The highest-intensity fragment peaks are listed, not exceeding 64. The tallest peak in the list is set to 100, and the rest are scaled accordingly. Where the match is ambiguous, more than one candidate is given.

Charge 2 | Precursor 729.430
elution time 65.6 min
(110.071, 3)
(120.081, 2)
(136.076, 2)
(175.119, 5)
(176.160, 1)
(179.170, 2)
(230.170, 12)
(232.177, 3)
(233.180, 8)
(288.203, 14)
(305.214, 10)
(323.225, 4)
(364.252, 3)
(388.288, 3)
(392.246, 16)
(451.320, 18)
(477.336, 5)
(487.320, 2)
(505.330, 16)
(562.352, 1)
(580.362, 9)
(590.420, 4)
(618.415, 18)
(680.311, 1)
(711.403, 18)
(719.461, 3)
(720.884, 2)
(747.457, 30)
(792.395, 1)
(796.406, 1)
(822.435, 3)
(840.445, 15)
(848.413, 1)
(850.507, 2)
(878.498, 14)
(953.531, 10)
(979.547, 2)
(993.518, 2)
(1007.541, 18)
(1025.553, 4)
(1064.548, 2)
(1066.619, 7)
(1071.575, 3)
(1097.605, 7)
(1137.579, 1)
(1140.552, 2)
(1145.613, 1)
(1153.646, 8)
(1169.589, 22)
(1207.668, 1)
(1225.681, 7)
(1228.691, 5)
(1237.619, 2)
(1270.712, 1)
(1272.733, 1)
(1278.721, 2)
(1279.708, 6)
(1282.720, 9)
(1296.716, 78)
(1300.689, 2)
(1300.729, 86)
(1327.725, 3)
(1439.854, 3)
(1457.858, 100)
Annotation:
1457.858  p
747.457  b4
618.415  b3
1007.541  b6
711.403  y3
451.320  y1
505.330  b2
392.246  b1
840.445  y4
878.498  b5
305.214  intact tag
953.531  y5
580.362  y2
1066.619  y6
477.336  a2
590.420  a3
719.461  a4
364.252  a1
822.435  y4-H2O
850.507  a5
979.547  a6
487.320  b2-H2O
562.352  y2-H2O
Best match: (tmtpro)-SLLEMEK(tmtpro)
Certainty: firm
Molecular formula: C52[13C]14H114N10[15N]4O19S | Monoisotopic mass: 1456.8456 Da | Cleavages seen: 6 of 6 | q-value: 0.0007 | From protein: Protein phosphatase 1 regulatory subunit 12A (Ppp1r12a, Q10728) | Taxon: Rattus norvegicus | Residues the ladder does not order: none

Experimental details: Species sampled: Rattus norvegicus. Sample conditions: material: hippocampus; time: aged (70 weeks old at start); tmt mix: ethanol gavage and water gavage rats; fraction: 6. Digestion of the proteins employed trypsin. Data acquired on Q Exactive HF.